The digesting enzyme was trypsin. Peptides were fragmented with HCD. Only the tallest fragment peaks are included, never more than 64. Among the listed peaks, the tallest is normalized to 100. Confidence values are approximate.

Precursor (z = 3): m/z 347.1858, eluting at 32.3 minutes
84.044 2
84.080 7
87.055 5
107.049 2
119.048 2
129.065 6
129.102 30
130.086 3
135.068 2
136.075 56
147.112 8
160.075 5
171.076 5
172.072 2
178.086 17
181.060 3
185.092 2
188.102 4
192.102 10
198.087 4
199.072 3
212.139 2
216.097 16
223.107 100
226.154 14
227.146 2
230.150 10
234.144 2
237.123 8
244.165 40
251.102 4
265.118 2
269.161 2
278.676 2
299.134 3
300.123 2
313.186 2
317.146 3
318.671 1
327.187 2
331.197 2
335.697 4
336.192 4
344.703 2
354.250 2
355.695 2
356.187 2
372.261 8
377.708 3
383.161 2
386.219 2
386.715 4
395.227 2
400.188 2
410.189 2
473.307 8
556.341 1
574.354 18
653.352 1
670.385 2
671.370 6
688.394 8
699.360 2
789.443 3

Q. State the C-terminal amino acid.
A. Lysine [K].

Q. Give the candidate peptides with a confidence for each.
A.
- SYTNTTKPK 99%

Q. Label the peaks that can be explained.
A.
223.107  a2
136.075  Y immonium
244.165  y2
129.102  y1-H2O
574.354  y5
216.097  int(TN)
226.154  y2-H2O
230.150  int(TK)
237.123  int(YT-CO)
473.307  y4
372.261  y3
688.394  y6
147.112  y1
84.080  K-NH3 immonium
671.370  y6-NH3
87.055  N immonium
251.102  b2
188.102  int(TN-CO)
335.697  y6-H2O^2+
386.715  y7-NH3^2+
336.192  y6-NH3^2+
198.087  int(TN-H2O)
299.134  int(TNT-H2O)
789.443  y7
317.146  int(TNT)
130.086  y1-NH3
395.227  y7^2+
313.186  int(TTK-H2O)
354.250  y3-H2O
386.219  y7-H2O^2+
331.197  int(TTK)
265.118  int(YT)
344.703  y6^2+
212.139  int(TK-H2O)
278.676  y5-H2O^2+
670.385  y6-H2O
556.341  y5-H2O

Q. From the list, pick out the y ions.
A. y1, y2, y3, y4, y5, y6 and y7.

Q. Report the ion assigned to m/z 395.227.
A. Ion: y7^2+. m/z: 395.227. Corresponds to the last 7 residues (TNTTKPK), charge 2+.

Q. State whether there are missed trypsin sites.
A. No missed cleavages.